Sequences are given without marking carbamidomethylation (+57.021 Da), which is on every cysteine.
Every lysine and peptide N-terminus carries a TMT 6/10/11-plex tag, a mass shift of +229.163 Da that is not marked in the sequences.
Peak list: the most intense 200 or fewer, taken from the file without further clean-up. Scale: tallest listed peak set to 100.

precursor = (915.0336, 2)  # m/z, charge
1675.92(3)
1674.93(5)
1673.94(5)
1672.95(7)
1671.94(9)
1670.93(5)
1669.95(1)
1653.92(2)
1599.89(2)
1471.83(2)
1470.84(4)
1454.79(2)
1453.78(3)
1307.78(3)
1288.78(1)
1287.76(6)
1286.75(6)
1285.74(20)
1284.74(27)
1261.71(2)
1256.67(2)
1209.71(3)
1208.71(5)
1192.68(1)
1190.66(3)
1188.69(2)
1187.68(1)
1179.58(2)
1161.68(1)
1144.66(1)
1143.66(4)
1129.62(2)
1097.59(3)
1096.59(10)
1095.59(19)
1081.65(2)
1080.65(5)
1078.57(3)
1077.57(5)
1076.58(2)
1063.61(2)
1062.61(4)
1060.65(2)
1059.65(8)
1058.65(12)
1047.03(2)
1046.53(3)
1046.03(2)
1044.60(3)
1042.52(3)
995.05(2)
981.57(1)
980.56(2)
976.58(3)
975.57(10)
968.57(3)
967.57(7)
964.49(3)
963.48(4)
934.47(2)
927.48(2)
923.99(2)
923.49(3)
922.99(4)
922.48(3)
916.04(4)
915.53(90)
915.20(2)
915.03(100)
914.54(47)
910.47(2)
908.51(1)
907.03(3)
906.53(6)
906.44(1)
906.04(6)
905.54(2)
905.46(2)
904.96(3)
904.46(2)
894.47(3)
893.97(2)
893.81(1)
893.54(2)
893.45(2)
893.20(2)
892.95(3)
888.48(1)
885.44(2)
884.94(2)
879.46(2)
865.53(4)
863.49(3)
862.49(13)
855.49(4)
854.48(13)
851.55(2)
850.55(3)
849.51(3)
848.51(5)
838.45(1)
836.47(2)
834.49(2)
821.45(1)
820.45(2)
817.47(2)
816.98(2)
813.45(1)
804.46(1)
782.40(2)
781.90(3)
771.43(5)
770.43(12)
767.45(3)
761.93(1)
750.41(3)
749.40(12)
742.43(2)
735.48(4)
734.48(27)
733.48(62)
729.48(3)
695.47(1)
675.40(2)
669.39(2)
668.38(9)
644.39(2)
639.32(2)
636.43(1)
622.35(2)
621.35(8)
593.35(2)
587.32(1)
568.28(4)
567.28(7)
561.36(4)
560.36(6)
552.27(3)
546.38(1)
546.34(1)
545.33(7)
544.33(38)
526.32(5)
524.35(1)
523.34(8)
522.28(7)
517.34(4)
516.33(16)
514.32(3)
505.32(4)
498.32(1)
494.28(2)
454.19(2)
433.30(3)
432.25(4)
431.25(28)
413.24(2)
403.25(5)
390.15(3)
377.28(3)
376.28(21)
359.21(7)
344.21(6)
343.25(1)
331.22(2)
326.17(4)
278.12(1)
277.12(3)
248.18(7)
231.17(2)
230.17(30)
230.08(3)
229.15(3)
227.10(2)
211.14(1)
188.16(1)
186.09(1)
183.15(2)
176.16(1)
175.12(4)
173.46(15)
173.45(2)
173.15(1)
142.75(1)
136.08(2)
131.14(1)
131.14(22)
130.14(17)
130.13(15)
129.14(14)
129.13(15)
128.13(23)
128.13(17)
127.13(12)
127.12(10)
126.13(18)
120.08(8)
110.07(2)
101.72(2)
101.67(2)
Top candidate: EYVQLISVYEK
Reliability: 90%
Alternatives: -
Modified residues: only the fixed ones; Elemental formula: C80[13C]8H139N15[15N]2O24; Calculated monoisotopic mass: 1828.0388 Da; Bond coverage: 10 of 10; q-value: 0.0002; Protein's organism: Homo sapiens
Fragment assignments: reporter = 126.13 | reporter = 127.12 | reporter = 127.13 | reporter = 128.13 | reporter = 128.13 | reporter = 129.13 | reporter = 129.14 | reporter = 130.13 | reporter = 130.14 | reporter = 131.14 | reporter = 131.14 | imm Y = 136.08 | tag ion = 230.17 | tag ion isotope = 231.17 | a1 = 331.22 | b1 = 359.21 | y1 = 376.28 | y1 isotope = 377.28 | a2 = 494.28 | y2 = 505.32 | b2 = 522.28 | a3 = 593.35 | b3 = 621.35 | b3 isotope = 622.35 | y3 = 668.38 | y3 isotope = 669.39 | b4 = 749.40 | b4 isotope = 750.41 | y4 = 767.45 | a5 = 834.49 | y5-18 = 836.47 | y5 = 854.48 | y5 isotope = 855.49 | b5 = 862.49 | b5 isotope = 863.49 | precursor^2+ = 915.03 | precursor^2+ isotope = 915.53 | precursor^2+ 2nd isotope = 916.04 | y6 = 967.57 | y6 isotope = 968.57 | b6 = 975.57 | b6 isotope = 976.58 | b7-18 = 1044.60 | b7 = 1062.61 | b7 isotope = 1063.61 | y7 = 1080.65 | y7 isotope = 1081.65 | b8-18 = 1143.66 | b8-18 isotope = 1144.66 | b8 = 1161.68 | y8 = 1208.71 | y8 isotope = 1209.71 | y9 = 1307.78 | b10 = 1453.78 | b10 isotope = 1454.79 | y10 = 1470.84
Probably mixed in: NSIPEPIDPLFK, 2+, precursor 914.53. Ions: b2 = 431.25 | y2 = 523.34 | b3 = 544.33 | y3 = 636.43 | y4 = 733.48 | b5 = 770.43 | y5 = 848.51 | b7 = 980.56 | y7 = 1058.65 | b8 = 1095.59 | y8 = 1187.68 | y9 = 1284.74

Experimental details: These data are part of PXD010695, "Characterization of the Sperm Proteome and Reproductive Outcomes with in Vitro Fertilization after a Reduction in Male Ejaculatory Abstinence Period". Source organism: Homo sapiens. Sperm proteins digested with trypsin; label-free LC-MS/MS proteomics and analysis of lysine modifications (trimethyl, butyryl, propionyl, malonyl). The enzyme used for digestion was trypsin. Mass spectrometer: Orbitrap Fusion. Fragmentation method: HCD.